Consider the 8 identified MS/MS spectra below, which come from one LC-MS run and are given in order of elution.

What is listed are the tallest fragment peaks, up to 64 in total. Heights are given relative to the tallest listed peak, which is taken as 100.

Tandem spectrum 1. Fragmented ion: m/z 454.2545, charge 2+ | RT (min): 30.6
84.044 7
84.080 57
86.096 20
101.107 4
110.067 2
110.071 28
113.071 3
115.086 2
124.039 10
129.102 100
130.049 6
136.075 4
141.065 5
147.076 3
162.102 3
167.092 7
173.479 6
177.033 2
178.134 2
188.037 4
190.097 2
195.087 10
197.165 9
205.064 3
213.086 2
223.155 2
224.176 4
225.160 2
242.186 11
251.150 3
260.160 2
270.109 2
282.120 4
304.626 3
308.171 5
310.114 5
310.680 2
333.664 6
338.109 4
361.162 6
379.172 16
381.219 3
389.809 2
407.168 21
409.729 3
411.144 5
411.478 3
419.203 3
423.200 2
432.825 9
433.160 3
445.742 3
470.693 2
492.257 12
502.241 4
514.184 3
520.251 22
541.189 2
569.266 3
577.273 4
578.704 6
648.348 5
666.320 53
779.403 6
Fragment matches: y2 +GA = 147.076 | y3 +L = 260.160 | y6 +DGH = 569.266 | y7 +P = 666.320 | y7++ = 333.664 | y8 +L = 779.403 | b2 +KL = 242.186 | b6 = 648.348 | b7++ +L = 381.219 | b8++ +G = 409.729 | b2-H2O = 224.176 | b2-NH3 = 225.160 | a1 = 101.107 | parent-NH3++ = 445.742 | int PDG = 270.109 | int GHL = 308.171 | int DGH = 310.114 | int PDGH = 407.168 | int DGHL = 423.200 | int PDGHL = 520.251 | int PDGHLG = 577.273 | imm(K-NH3) = 84.080 | imm(L/I) = 86.096 | imm(H) = 110.071
Leading candidate: KLPDGHLGA
How sure: near certain, 99%
PTMs: none
Taxon: Homo sapiens

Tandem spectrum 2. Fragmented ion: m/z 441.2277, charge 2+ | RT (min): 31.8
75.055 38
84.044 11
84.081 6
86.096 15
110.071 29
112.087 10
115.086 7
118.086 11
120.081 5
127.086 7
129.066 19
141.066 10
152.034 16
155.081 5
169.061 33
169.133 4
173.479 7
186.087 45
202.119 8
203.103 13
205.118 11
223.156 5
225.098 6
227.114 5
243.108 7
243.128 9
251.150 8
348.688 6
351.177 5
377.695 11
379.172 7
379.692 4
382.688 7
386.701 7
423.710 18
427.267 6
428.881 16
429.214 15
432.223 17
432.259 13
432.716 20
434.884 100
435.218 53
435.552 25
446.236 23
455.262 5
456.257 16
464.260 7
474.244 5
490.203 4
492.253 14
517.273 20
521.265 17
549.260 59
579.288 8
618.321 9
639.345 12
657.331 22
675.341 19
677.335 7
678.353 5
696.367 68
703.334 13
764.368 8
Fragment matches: y1 +V = 118.086 | y2 +S = 205.118 | y4 +HL = 455.262 | y6 +PS = 639.345 | y7 +G = 696.367 | y7++ = 348.688 | b2 +GQ = 186.087 | b3 +G = 243.108 | b7 = 677.335 | b8 +S = 764.368 | b8++ = 382.688 | y7-H2O = 678.353 | b2-NH3 = 169.061 | b3-H2O = 225.098 | parent-H2O++ = 432.223 | parent-NH3++ = 432.716 | int GPSH = 379.172 | imm(Q-NH3) = 84.044 | imm(L/I) = 86.096 | imm(H) = 110.071
Leading candidate: GQGPSHLSV
How sure: near certain, 99%
PTMs: none
Taxon: Homo sapiens

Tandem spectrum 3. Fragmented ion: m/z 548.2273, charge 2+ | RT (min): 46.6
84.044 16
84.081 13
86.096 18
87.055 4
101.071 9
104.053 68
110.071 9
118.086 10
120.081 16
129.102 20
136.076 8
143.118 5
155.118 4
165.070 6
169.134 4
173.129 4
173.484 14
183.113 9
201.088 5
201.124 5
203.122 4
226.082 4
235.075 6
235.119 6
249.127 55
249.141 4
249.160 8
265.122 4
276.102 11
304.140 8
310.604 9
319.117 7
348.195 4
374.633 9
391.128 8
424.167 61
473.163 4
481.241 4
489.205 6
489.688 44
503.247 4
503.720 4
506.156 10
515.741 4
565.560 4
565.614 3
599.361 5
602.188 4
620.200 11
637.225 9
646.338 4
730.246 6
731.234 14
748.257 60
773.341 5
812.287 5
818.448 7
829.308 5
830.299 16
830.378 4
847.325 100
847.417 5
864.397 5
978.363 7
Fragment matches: y1 +V = 118.086 | y2 +M = 249.127 | y3 +V = 348.195 | b2 +M(+15.99)Q = 276.102 | b3 +D = 391.128 | b4 +D = 506.156 | b5 +N = 620.200 | b6 +Q = 748.257 | b7 +V = 847.325 | b8 +M = 978.363 | b5-H2O = 602.188 | b6-H2O = 730.246 | b6-NH3 = 731.234 | b7-H2O = 829.308 | b7-NH3 = 830.299 | int QDDN = 473.163 | imm(Q-NH3) = 84.044 | imm(N) = 87.055 | imm(Q) = 101.071 | imm(M) = 104.053
Leading candidate: M(+15.99)QDDNQVMV
How sure: near certain, 99%
PTMs: oxidation on M1
Taxon: Homo sapiens

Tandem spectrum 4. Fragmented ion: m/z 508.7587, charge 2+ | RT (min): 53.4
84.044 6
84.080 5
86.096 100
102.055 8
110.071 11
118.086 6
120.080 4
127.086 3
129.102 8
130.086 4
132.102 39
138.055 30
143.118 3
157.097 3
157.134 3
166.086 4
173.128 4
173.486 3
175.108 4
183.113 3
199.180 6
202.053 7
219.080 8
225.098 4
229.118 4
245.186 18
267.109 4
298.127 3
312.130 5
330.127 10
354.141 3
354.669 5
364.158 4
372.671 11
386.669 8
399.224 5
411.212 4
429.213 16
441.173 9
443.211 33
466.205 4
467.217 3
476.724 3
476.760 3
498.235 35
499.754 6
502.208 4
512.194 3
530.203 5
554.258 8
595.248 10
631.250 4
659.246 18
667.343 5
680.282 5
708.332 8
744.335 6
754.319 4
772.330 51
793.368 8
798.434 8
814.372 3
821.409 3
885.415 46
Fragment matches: y1 +L = 132.102 | y2 +L = 245.186 | y7 = 798.434 | b2 +AM(+15.99) = 219.080 | b5 +SSH = 530.203 | b6 +E = 659.246 | b6++ = 330.127 | b7 +L = 772.330 | b7++ = 386.669 | b8 +L = 885.415 | b8++ = 443.211 | b5-CH4SO = 466.205 | b5-H2O = 512.194 | b6-CH4SO = 595.248 | b7-CH4SO = 708.332 | b7-H2O = 754.319 | a5 = 502.208 | a6 = 631.250 | a7 = 744.335 | parent-CH4SO++ = 476.760 | parent-H2O++ = 499.754 | int SH = 225.098 | int HE = 267.109 | int SSH = 312.130 | int SHE = 354.141 | int SSHE = 441.173 | imm(E-H2O) = 84.044 | imm(L/I) = 86.096 | imm(E) = 102.055 | imm(H) = 110.071
Leading candidate: AM(+15.99)SSHELLL
How sure: near certain, 99%
PTMs: oxidation on M2
Taxon: Homo sapiens

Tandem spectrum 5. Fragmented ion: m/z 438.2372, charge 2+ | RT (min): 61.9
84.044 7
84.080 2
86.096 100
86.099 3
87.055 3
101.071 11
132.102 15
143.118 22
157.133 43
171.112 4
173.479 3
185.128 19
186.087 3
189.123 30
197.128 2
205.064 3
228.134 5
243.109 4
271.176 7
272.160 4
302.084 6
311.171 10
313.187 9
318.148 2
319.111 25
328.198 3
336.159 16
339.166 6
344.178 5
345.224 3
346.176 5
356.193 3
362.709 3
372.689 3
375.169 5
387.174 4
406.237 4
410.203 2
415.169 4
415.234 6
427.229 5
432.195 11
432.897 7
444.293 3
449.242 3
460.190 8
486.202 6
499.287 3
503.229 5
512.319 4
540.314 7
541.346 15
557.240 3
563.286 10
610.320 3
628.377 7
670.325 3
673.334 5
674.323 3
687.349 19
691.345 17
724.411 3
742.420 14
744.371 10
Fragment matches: y1 +I = 132.102 | y2 +G = 189.123 | y3 +M(+15.99) = 336.159 | y4 +I = 449.242 | y6 +GG = 563.286 | y7 +Q = 691.345 | b2 +AI = 185.128 | b3 +Q = 313.187 | b5 +GG = 427.229 | b6 +I = 540.314 | b7 +M(+15.99) = 687.349 | b8 +G = 744.371 | y2-H2O = 171.112 | y3-CH4SO = 272.160 | y3-H2O = 318.148 | y6-CH4SO = 499.287 | y7-NH3 = 674.323 | b5-NH3 = 410.203 | b7-NH3 = 670.325 | a2 = 157.133 | a6 = 512.319 | parent-CH4SO++ = 406.237 | int QG = 186.087 | int M(+15.99)G = 205.064 | int GGI = 228.134 | int QGG = 243.109 | int IQGG = 356.193 | int GGIM(+15.99) = 375.169 | imm(Q-NH3) = 84.044 | imm(L/I) = 86.096 | imm(Q) = 101.071
Leading candidate: AIQGGIM(+15.99)GI
How sure: near certain, 99%
PTMs: oxidation on M7
Taxon: Homo sapiens

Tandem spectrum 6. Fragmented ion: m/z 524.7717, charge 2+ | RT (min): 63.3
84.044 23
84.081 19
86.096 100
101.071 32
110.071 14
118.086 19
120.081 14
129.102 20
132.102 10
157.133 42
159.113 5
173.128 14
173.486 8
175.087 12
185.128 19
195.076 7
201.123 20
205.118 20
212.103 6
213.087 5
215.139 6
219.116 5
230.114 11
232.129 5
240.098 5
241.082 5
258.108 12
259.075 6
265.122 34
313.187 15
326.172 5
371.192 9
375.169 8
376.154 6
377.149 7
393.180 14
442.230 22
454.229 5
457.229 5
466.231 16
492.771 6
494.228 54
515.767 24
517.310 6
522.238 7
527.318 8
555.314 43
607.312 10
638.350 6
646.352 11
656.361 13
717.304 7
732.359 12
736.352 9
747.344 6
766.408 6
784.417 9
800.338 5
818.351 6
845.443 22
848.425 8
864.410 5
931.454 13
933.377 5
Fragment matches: y1 +V = 118.086 | y2 +M(+15.99) = 265.122 | y3 +Q = 393.180 | y4 +T = 494.228 | y5 +L = 607.312 | y6 +E = 736.352 | y7 +Q = 864.410 | b2 +AL = 185.128 | b3 +Q = 313.187 | b4 +E = 442.230 | b5 +L = 555.314 | b6 +T = 656.361 | b7 +Q = 784.417 | b8 +M(+15.99) = 931.454 | y2-CH4SO = 201.123 | y3-H2O = 375.169 | y3-NH3 = 376.154 | b6-H2O = 638.350 | b7-H2O = 766.408 | a2 = 157.133 | a5 = 527.318 | parent-CH4SO++ = 492.771 | parent-H2O++ = 515.767 | int TQ-H2O = 212.103 | int LT = 215.139 | int TQ = 230.114 | int QE-H2O = 240.098 | int QE = 258.108 | int LQE = 371.192 | int TQM(+15.99) = 377.149 | imm(E-H2O) = 84.044 | imm(L/I) = 86.096 | imm(Q) = 101.071
Leading candidate: ALQELTQM(+15.99)V
How sure: near certain, 99%
PTMs: oxidation on M8
Taxon: Homo sapiens

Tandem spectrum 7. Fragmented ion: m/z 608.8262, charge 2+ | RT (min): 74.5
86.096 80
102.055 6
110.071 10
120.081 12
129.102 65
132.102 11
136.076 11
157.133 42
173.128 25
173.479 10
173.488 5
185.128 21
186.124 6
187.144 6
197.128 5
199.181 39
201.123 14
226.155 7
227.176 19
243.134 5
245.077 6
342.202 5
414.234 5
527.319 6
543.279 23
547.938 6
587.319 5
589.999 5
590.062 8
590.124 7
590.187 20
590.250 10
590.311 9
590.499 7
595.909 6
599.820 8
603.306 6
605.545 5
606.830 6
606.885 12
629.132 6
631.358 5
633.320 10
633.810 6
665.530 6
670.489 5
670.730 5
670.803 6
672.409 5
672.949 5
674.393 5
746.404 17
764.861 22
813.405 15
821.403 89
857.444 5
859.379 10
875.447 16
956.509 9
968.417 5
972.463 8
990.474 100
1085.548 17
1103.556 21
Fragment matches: y1 +L = 132.102 | y5 = 633.320 | y6 +L = 746.404 | y7 +E = 875.447 | y8 +D = 990.474 | y9 +L = 1103.556 | b2 +LL = 227.176 | b3 +D = 342.202 | b8 = 956.509 | b9 +E = 1085.548 | b9++ = 543.279 | y2-H2O = 243.134 | y7-H2O = 857.444 | y8-H2O = 972.463 | a2 = 199.181 | parent-H2O++ = 599.820 | int DE = 245.077 | imm(L/I) = 86.096 | imm(E) = 102.055
Leading candidate: LLDELRDTEL
How sure: near certain, 99%
PTMs: none
Taxon: Homo sapiens

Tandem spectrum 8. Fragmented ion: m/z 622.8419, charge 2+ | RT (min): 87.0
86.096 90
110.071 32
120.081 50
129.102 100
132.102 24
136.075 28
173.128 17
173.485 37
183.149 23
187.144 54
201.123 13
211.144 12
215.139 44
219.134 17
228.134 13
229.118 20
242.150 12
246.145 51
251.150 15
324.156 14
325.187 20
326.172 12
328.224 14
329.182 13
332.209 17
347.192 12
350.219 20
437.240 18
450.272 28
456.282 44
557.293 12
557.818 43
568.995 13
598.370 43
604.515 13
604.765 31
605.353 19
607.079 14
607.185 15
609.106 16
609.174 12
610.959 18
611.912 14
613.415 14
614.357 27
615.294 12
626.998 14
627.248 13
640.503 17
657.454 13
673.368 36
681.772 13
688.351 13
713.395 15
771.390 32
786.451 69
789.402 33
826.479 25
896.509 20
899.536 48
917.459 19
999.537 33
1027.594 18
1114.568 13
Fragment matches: y1 +L = 132.102 | y2 +N = 246.145 | y4 +PI = 456.282 | y9 = 917.459 | b2 +TL = 215.139 | b3 +I = 328.224 | b7 = 688.351 | b8 +T = 789.402 | b10 +PI = 999.537 | y2-H2O = 228.134 | y2-NH3 = 229.118 | b8-H2O = 771.390 | a2 = 187.144 | int PIN = 325.187 | imm(L/I) = 86.096
Leading candidate: TLITDGSTPINL
How sure: near certain, 99%
PTMs: none
Taxon: Homo sapiens
Likely co-fragmented peptide: HLVPPEIIQSL (2+, m/z 623.36): y2 = 219.134 | b2 = 251.150 | y3 = 347.192 | b3 = 350.219 | b6 = 673.368 | b7 = 786.451 | y8 = 896.509 | b8 = 899.536 | b9 = 1027.594

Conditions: The sample is from Homo sapiens. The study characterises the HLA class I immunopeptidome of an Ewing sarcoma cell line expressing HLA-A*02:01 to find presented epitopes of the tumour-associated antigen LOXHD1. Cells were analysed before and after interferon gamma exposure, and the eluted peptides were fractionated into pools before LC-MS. Experimental condition: run type: fraction series; strain: SK-N-MC expressing HLA-A*02:01; material: cells; health: Ewing sarcoma; treatment: interferon gamma; dose: 100 IU/mL; time: 24 h; extract: HLA class I peptides (bb7.2 immunoprecipitation); fraction: 3. Digestion: none; peptides measured without protease treatment. Spectra were recorded on Orbitrap Fusion using HCD fragmentation.